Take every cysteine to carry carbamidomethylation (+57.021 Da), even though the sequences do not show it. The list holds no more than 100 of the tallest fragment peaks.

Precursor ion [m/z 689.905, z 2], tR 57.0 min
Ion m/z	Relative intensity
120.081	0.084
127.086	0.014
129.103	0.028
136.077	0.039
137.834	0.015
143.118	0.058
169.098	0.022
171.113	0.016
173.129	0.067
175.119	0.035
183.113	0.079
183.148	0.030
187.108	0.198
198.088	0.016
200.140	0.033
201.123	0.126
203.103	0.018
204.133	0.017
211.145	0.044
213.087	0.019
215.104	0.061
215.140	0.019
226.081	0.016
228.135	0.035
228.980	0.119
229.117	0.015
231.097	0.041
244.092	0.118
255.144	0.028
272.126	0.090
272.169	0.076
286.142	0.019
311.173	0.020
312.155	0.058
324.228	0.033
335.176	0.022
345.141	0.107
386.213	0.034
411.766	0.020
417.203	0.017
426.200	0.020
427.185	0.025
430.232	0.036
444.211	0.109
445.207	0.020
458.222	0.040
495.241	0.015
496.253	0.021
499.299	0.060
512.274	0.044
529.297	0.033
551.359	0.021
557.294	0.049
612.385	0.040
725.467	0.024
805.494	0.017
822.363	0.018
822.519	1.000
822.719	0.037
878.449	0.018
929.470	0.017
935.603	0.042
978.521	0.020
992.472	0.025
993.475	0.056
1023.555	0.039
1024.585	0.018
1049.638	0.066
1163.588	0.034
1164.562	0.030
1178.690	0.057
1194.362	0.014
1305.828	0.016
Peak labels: nothing assigned
Candidate: not identified
Precursor neutral mass: 1377.795 Da

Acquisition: Experimental condition: organism: Metallosphaera javensis; material: whole cells; treatment: none (host monoculture). Peptides were generated by digestion with trypsin. The spectra come from Orbitrap Exploris 480, and fragmentation was by HCD.